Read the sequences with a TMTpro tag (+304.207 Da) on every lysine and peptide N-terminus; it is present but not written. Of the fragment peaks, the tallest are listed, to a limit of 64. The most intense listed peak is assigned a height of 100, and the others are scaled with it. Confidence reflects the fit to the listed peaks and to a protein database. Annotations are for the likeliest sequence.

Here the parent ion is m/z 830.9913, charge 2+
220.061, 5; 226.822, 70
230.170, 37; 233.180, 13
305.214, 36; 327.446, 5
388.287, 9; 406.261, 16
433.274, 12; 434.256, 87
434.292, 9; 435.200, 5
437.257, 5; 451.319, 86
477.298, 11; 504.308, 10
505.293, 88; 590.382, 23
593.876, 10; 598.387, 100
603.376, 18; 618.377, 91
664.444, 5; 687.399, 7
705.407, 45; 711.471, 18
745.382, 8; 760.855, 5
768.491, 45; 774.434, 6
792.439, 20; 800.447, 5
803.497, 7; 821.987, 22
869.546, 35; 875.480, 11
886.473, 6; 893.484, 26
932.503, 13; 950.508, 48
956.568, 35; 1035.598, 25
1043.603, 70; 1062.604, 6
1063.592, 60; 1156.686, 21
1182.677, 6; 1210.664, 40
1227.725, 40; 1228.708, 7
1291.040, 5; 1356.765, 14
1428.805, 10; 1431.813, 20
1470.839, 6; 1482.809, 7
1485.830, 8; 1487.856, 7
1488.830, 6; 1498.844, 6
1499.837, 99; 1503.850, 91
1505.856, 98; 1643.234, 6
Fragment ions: 598.387 = y2, 618.377 = b3, 505.293 = b2, 434.256 = b1, 451.319 = y1, 1043.603 = y7, 1063.592 = b8, 950.508 = b7, 768.491 = y4, 705.407 = b4, 1210.664 = b9, 1227.725 = y9, 305.214 = whole tag, 869.546 = y5, 956.568 = y6, 893.484 = b6, 1035.598 = a8, 590.382 = a3, 821.987 = p-H2O²⁺, 1156.686 = y8, 792.439 = b5, 711.471 = y3, 406.261 = a1, 932.503 = b7-H2O, 477.298 = a2, 875.480 = b6-H2O, 434.292 = y1-NH3, 687.399 = b4-H2O, 774.434 = b5-H2O
Putative peptide: EAISSTGIFK, secure, 99%
Mods: only the fixed ones; Error: -0.7 ppm; Backbone bonds with an ion: 9 of 9; From protein: KAP NTPase domain-containing protein (Bd0194, Q6MR98); Protein positions: 582-591; Species: Bdellovibrio bacteriovorus; Neutral mass: 1659.968 Da; Order not shown by the fragments: none

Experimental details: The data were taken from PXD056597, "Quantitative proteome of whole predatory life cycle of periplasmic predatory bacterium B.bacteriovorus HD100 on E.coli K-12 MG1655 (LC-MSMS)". Taxon: Bdellovibrio bacteriovorus HD100. Sample conditions: strain: HD100 and K-12 MG1655; material: cell pellet; genotype: wild type; medium: Ca/HEPES buffer. Proteins were cut into peptides with trypsin. Mass spectrometer used: Orbitrap Fusion Lumos.